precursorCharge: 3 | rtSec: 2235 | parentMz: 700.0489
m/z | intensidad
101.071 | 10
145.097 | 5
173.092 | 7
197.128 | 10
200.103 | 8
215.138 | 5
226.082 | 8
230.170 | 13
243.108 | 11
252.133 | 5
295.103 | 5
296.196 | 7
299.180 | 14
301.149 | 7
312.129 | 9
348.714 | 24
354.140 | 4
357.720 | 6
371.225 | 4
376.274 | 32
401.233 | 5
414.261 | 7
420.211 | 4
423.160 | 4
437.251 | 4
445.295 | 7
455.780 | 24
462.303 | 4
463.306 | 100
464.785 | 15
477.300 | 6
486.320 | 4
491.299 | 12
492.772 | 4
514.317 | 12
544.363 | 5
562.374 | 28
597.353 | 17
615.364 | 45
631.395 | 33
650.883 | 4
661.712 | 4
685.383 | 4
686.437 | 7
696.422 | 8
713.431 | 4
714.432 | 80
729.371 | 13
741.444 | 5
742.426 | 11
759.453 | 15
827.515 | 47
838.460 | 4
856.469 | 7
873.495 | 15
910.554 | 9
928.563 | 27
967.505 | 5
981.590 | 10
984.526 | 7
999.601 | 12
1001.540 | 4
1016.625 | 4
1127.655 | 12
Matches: {"(+229.16)-GNLTVLTAQNQS(+79.97)VSK(+229.16)": "99%"}
Calculated monoisotopic mass: 2097.1237 Da
Cleavages seen: 12 of 14
Observed mass: 2097.125 Da
Marked peaks: 101.071: imm Q | 145.097: int TA-CO | 173.092: int TA | 197.128: int LT-H2O | 200.103: int AQ | 215.138: int LT | 230.170: whole tag | 243.108: int QN | 301.149: int TAQ | 376.274: y1 | 401.233: b2 | 420.211: y5-H2O 2+ | 437.251: y6-H3PO4 2+ | 445.295: y2-H2O | 463.306: y2 | 486.320: a3 | 514.317: b3 | 544.363: y3-H2O | 562.374: y3 | 597.353: b4-H2O | 615.364: b4 | 631.395: y4-H3PO4 | 686.437: a5 | 696.422: b5-H2O | 714.432: b5 | 729.371: y4 | 759.453: y5-H3PO4 | 827.515: b6 | 873.495: y6-H3PO4 | 910.554: b7-H2O | 928.563: b7 | 981.590: b8-H2O | 999.601: b8 | 1127.655: b9

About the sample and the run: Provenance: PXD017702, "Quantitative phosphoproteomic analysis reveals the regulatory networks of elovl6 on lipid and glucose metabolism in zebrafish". Biological source: Danio rerio. The study asks how loss of the fatty acid elongase elovl6 rewires lipid and glucose metabolism in zebrafish liver. Livers of wild-type and elovl6 knockout fish (three fish pooled per sample, three samples per genotype) were analysed by transcriptomics, TMT proteomics and TMT phosphoproteomics. These runs are high-pH fractions of one TMT-labelled, phosphopeptide-enriched pool holding both genotypes. Protein digestion was performed with trypsin. Fragmentation: HCD; instrument: Q Exactive Plus.